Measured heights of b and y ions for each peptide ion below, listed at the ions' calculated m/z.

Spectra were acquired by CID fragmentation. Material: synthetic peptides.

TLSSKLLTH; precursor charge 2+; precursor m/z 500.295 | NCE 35
BEGIN PEAKS
156.08 [0.16] (y1)
215.14 [0.22] (b2)
257.12 [0.10] (y2)
302.17 [0.04] (b3)
306.20 [0.02] (y5++)
349.71 [0.02] (y6++)
370.21 [0.07] (y3)
372.24 [0.02] (b7++)
393.23 [0.68] (y7++)
449.77 [0.16] (y8++)
483.29 [0.22] (y4)
517.30 [0.03] (b5)
611.39 [0.07] (y5)
630.38 [0.12] (b6)
698.42 [0.16] (y6)
743.47 [0.09] (b7)
785.45 [1.00] (y7)
844.51 [0.20] (b8)
END PEAKS

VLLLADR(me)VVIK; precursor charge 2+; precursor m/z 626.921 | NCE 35
BEGIN PEAKS
213.16 [0.14] (b2)
260.20 [0.20] (y2)
314.73 [0.02] (y5++)
326.24 [0.21] (b3)
359.27 [0.17] (y3)
372.24 [0.02] (y6++)
398.26 [0.09] (b7++)
407.76 [0.03] (y7++)
439.33 [0.12] (b4)
447.79 [0.13] (b8++)
458.33 [0.08] (y4)
464.30 [0.16] (y8++)
497.33 [0.14] (b9++)
510.36 [0.74] (b5)
520.84 [0.53] (y9++)
553.87 [0.10] (b10++)
577.39 [0.21] (y10++)
743.48 [0.19] (y6)
795.51 [0.14] (b7)
814.51 [0.38] (y7)
894.58 [0.38] (b8)
927.60 [0.28] (y8)
993.65 [1.00] (b9)
1040.68 [0.20] (y9)
1106.73 [0.62] (b10)
1153.77 [0.01] (y10)
END PEAKS

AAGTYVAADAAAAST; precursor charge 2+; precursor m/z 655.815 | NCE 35
BEGIN PEAKS
207.10 [0.11] (y2)
301.15 [0.07] (b4)
349.17 [0.11] (y4)
420.21 [0.04] (y5)
464.21 [0.16] (b5)
491.25 [0.09] (y6)
563.28 [0.40] (b6)
606.27 [0.29] (y7)
634.32 [0.22] (b7)
677.31 [0.13] (y8)
705.36 [0.31] (b8)
748.35 [0.36] (y9)
820.38 [0.18] (b9)
847.42 [0.11] (y10)
891.42 [0.13] (b10)
962.46 [0.31] (b11)
1010.48 [0.04] (y11)
1033.49 [0.27] (b12)
1104.53 [1.00] (b13)
1191.56 [0.09] (b14)
END PEAKS

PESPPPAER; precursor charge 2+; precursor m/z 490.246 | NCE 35
BEGIN PEAKS
175.12 [0.02] (y1)
227.10 [0.37] (b2)
285.16 [0.02] (y5++)
304.16 [0.03] (y2)
314.13 [0.33] (b3)
333.68 [0.10] (y6++)
375.20 [0.01] (y3)
377.20 [0.09] (y7++)
411.19 [0.02] (b4)
441.72 [0.02] (y8++)
472.25 [0.49] (y4)
508.24 [0.07] (b5)
569.30 [0.13] (y5)
605.29 [0.04] (b6)
666.36 [0.67] (y6)
676.33 [0.02] (b7)
753.39 [1.00] (y7)
805.37 [0.01] (b8)
882.43 [0.04] (y8)
END PEAKS